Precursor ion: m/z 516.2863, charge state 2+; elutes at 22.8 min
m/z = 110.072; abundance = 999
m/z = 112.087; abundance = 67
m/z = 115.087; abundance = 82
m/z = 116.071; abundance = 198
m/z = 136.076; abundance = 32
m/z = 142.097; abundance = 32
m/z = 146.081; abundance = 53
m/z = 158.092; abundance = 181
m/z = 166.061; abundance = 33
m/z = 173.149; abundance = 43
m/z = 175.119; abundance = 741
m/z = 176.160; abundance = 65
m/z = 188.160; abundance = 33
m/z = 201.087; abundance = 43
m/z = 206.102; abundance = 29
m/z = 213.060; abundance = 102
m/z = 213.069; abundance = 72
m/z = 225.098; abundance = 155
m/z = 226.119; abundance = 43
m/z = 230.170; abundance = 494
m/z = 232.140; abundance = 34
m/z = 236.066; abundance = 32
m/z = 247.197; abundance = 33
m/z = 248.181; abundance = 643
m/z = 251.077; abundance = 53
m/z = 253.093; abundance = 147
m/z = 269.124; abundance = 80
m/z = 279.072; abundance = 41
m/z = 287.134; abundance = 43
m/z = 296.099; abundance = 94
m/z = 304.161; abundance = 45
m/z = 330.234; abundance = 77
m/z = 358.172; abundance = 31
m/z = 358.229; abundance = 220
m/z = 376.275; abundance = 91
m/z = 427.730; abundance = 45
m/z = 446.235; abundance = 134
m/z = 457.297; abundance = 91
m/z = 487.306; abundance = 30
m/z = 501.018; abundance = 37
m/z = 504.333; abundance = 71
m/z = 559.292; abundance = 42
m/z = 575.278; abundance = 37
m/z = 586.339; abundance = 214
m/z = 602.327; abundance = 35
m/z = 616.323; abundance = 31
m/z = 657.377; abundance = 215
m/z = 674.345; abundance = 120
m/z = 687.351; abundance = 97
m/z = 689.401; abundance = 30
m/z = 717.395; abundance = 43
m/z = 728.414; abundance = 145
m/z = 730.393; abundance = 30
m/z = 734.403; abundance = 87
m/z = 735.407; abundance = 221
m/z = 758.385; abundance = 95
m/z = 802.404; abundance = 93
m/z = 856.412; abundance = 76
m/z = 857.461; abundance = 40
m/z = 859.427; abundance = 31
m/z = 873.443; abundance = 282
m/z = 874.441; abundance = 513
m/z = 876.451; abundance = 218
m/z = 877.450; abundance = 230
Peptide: [TMT6plex]-QVEAAER
Confidence: 99%
Calculated monoisotopic mass: 1030.5610 Da; Precursor error: -2.9 ppm; Backbone bonds with an ion: 6 of 6; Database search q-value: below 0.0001; Precursor neutral mass: 1030.558 Da; Order not shown by the fragments: none
Interpreted peaks: 175.119: y_1; 230.170: intact tag; 358.229: b_1; 657.377: b_4; 586.339: b_3; 158.092: y_1-NH3; 728.414: b_5; 446.235: y_4; 674.345: y_6; 457.297: b_2; 330.234: a_1; 112.087: Imm-R-NH3; 304.161: y_2; 287.134: y_2-NH3; 857.461: b_6; 575.278: y_5; 358.172: y_3-NH3

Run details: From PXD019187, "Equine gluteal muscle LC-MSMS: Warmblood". The sample analysed here came from Equus caballus. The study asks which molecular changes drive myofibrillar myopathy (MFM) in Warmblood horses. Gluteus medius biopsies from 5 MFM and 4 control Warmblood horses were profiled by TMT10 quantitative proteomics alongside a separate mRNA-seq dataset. Recorded for this sample: strain: Warmblood; material: gluteus medius muscle; mixed groups: myofibrillar myopathy and control horses in one TMT10 set; extract: RIPA buffer protein extract, tryptic peptides. Enzyme: trypsin. For these measurements the instrument was Q Exactive HF.